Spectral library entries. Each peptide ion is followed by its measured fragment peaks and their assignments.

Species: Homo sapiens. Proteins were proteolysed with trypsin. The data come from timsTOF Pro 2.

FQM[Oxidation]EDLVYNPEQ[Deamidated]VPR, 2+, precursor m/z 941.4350
423.167; 34 (b3)
552.208; 64 (b4)
604.264; 62
629.323; 37 (y5)
649.233; 39 (b5-H2O)
667.233; 36 (b5)
715.290; 49
726.369; 211 (y6)
752.328; 29 (a6)
763.316; 29
780.311; 102 (b6)
789.385; 36
815.421; 44
840.410; 235 (y7)
851.392; 56 (a7)
875.412; 37
879.388; 201 (b7)
909.442; 69
1003.477; 464 (y8)
1014.460; 29
1042.442; 97 (b8)
1102.559; 154 (y9)
1103.547; 29
1139.471; 30 (b9-NH3)
1156.501; 41 (b9)
1215.639; 58 (y10)
1265.499; 44
1330.659; 65 (y11)
1411.601; 28
1566.704; 32
1587.741; 41
1606.728; 38 (y13)
1609.816; 37
1731.796; 34
1735.777; 43
1765.785; 32
1864.891; 167
1867.879; 48
1879.847; 120
1881.860; 999 (p)
Confidence: very likely, 95%